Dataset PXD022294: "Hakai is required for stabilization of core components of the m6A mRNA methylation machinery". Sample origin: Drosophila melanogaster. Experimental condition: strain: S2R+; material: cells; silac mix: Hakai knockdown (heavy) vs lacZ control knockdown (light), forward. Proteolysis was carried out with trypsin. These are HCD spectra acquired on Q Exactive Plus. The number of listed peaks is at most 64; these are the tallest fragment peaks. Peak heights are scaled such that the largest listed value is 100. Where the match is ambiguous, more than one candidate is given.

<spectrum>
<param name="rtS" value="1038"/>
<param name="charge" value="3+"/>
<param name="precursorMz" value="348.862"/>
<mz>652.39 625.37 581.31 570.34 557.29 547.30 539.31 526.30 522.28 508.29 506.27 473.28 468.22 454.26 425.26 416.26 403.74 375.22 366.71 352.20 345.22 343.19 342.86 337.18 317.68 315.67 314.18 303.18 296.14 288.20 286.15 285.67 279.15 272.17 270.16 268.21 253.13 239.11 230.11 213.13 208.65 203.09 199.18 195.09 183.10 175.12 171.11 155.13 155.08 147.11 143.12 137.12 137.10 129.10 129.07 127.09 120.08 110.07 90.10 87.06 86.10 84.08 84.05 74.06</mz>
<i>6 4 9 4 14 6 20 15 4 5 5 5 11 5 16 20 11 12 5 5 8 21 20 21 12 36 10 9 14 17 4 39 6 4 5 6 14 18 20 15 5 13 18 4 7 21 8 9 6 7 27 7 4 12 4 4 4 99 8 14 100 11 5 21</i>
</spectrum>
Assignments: 175.12 (y1 +R) | 288.20 (y2 +L) | 425.26 (y3 +H) | 213.13 (y3^2) | 539.31 (y4 +N) | 270.16 (y4^2) | 652.39 (y5 +L) | 375.22 (y6^2 +P) | 403.74 (y7^2 +G) | 454.26 (y8^2 +T) | 303.18 (y8^3) | 239.11 (b2 +HT) | 296.14 (b3 +G) | 506.27 (b5 +PL) | 522.28 (y4-NH3) | 366.71 (y6-NH3^2) | 342.86 (parent-H2O^3) | 343.19 (parent-NH3^3) | 127.09 (internal GP-CO) | 155.08 (internal GP) | 74.06 (Imm-T) | 86.10 (Imm-L/I) | 87.06 (Imm-N) | 110.07 (Imm-H)
Match: HTGPLNHLR
Match confidence: 99%
Chemical formula: C45H73N17O12
Calculated monoisotopic mass: 1043.5625 Da
Matched intensity: 52%
Bonds covered: 8 of 8
Protein: U3 small nucleolar RNA-associated protein 18 homolog (wcd, Q9V7P1)
Location: 120-128
Protein's organism: Drosophila melanogaster
Measured neutral mass: 1043.564 Da
Residues whose order the peaks leave open: none